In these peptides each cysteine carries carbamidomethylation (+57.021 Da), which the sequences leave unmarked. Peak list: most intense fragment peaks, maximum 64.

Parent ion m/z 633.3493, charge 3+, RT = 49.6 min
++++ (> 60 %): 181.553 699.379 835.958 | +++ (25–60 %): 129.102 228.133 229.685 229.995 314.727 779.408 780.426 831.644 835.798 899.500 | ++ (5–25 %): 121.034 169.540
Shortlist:
1. LNLSSNELKSLPAEINR	good, 90%
Modifications: none
Molecular formula: C81H140N24O28
Monoisotopic mass: 1897.0269 Da
Mass error: -0.4 ppm
Intensity explained: 45%
Bond coverage: 4 of 16
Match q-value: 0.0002
Neutral mass: 1897.026 Da
Order not fixed by the main ion series: L1-N2, S4-K9, S10-L11, P12-R17
Annotation:
b2	228.13
y6	699.38
y14^2	779.41
y15^2	835.96
y8	899.50

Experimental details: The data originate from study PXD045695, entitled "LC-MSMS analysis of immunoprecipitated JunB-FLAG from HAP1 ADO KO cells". Sample species: Homo sapiens. Sample details: strain: HAP1; material: cells; genotype: ADO knockout, transfected with JUNB-FLAG plasmid; health: chronic myelogenous leukemia derived cell line; treatment: non-targeting control siRNA; dose: 25 nM siRNA; medium: IMDM; extract: JUNB-FLAG immunoprecipitation (Flag-Trap), Arg-C digest. For these measurements the instrument was Orbitrap Eclipse and fragmentation was done by HCD.